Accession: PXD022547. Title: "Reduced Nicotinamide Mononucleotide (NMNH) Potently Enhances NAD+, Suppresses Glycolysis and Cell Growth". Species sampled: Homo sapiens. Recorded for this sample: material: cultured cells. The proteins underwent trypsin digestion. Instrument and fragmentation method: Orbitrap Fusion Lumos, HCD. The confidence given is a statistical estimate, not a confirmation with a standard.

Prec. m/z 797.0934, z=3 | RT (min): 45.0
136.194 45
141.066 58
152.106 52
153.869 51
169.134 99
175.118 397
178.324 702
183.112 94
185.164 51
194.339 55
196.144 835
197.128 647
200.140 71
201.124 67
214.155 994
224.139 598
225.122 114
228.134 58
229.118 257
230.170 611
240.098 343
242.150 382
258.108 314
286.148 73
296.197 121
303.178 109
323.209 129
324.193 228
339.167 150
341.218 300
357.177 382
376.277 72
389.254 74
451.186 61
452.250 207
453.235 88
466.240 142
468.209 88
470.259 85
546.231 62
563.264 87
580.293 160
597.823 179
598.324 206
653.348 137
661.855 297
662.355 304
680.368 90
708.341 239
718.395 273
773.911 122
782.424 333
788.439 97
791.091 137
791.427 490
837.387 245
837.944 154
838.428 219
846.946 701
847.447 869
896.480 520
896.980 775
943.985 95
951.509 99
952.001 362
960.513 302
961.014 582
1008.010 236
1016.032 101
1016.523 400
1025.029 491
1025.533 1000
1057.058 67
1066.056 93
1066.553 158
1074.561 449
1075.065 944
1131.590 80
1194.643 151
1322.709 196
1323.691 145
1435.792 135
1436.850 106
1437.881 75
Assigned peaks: y14++ isotope = 1025.533, a2 = 214.155, y15++ isotope = 1075.065, y11++ isotope = 847.447, b13-NH3++ = 896.980, y11++ = 846.946, tag ion = 230.170, b2-H2O = 224.139, y13++ isotope = 961.014, y12++ = 896.480, y14++ = 1025.029, p-NH3+++ = 791.427, y15++ = 1074.561, y14-NH3++ = 1016.523, y1 = 175.118, b2 = 242.150, int. VEQ = 357.177, y13-NH3++ = 952.001, int. EQ-H2O = 240.098, y10++ = 782.424, int. EQ = 258.108, y8++ isotope = 662.355, y13++ = 960.513, b3 = 341.218, y8++ = 661.855, y9++ = 718.395, int. VE = 229.118, y6 = 837.387, y5 = 708.341, b3-NH3 = 324.193, y11-NH3++ = 838.428, b4-H2O = 452.250, b5 = 598.324, y8 = 1322.709, y7++ = 597.823, y15-NH3++ isotope = 1066.553, y11-H2O++ = 837.944, y7 = 1194.643, int. VEQ-H2O = 339.167, y3 = 466.240, p-H2O+++ = 791.091, y8-NH3++ = 653.348, y9 = 1435.792, b3-H2O = 323.209, y10-NH3++ = 773.911, b2-NH3 = 225.122, y2 = 303.178, y14-H2O++ = 1016.032, y13-H2O++ = 951.509, y15-NH3++ = 1066.056, b6-NH3 = 680.368, b4-NH3 = 453.235, b4 = 470.259, y2-NH3 = 286.148, int. QV-CO = 200.140, int. VE-CO = 201.124, int. QV = 228.134
Match: QLVEQVEQIQK[+229.1629]EQNYQR 99%
Monoisotopic mass: 2388.2600 Da
Precursor mass error: -0.7 ppm
Intensity explained: 81%
Bonds covered: 14 of 16
Organism: Homo sapiens
Observed mass: 2388.258 Da